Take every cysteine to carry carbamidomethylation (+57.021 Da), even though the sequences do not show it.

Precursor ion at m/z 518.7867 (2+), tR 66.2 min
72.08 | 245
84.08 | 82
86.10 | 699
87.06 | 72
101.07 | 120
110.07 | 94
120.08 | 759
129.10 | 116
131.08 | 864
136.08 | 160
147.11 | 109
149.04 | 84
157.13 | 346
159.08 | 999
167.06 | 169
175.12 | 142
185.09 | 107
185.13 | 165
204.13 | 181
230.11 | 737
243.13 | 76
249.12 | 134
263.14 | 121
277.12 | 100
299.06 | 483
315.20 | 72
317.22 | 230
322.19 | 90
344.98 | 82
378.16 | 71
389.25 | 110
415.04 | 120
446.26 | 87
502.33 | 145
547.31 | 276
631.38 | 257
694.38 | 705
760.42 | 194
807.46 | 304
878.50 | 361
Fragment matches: 84.08 is immonium K-NH3 | 86.10 is immonium L/I | 120.08 is immonium F | 129.10 is y1-H2O | 131.08 is a2 | 147.11 is y1 | 157.13 is int AL-CO | 159.08 is b2 | 185.13 is int AL | 204.13 is y2 | 230.11 is b3 | 243.13 is int EL | 249.12 is int FT | 317.22 is y3 | 378.16 is int FTE | 446.26 is y4 | 547.31 is y5 | 694.38 is y6 | 807.46 is y7 | 878.50 is y8
Interpretation: SAALFTELGK, 99%
Mods: none
Theoretical neutral mass: 1035.5601 Da
Explained intensity: 71%
Bonds covered: 8 of 9
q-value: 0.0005
Measured neutral mass: 1035.559 Da
Residues the ladder does not order: S1-A2

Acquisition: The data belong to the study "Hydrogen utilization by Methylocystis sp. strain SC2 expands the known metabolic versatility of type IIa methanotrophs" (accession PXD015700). The origin of the sample is Methylocystis hydrogenophila. Conditions of this sample: strain: SC2; material: cells. Digestion: trypsin. Recorded on Q Exactive.